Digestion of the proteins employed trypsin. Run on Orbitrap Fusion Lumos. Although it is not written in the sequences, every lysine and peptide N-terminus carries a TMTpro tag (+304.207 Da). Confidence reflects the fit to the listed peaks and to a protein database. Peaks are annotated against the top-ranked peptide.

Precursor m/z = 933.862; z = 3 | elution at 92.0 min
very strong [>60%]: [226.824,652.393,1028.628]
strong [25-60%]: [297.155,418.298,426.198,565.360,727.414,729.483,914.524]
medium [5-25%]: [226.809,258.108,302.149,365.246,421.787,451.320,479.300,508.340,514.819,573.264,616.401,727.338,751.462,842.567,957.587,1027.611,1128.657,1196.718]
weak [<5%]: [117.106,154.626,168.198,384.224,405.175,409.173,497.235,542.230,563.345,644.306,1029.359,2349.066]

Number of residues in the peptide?
Peptide length = 21 residues.

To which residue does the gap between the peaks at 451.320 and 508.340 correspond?
Observed 57.020, residue mass 57.021, matched to glycine (G).

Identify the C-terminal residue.
Residue: lysine (K).

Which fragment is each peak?
451.320 y(1) +K | 508.340 y(2) +G | 565.360 y(3) +G | 652.393 y(4) +S | 751.462 y(5) +V | 914.524 y(6) +Y | 1027.611 y(7) +I | 1128.657 y(8) +T | 418.298 b(1) +L | 616.401 b(3) +PT | 729.483 b(4) +I | 842.567 b(5) +I | 957.587 b(6) +D | 1028.628 b(7) +A | 1196.718 b(9) +PA | 258.108 int(QE) | 297.155 int(PAQ) | 405.175 int(QEF) | 426.198 int(PAQE) | 573.264 int(PAQEF) | 644.306 int(PAQEFA)

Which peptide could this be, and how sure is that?
LPTIIDAPAQEFATIYVSGGK
Certainty: confident, 99%

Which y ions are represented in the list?
y1, y2, y3, y4, y5, y6, y7 and y8.

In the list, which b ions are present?
b1, b3, b4, b5, b6, b7 and b9.

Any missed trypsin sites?
Count: 0.

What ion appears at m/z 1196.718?
m/z 1196.718 represents b(9), namely the first 9 residues (LPTIIDAPA), charge 1+.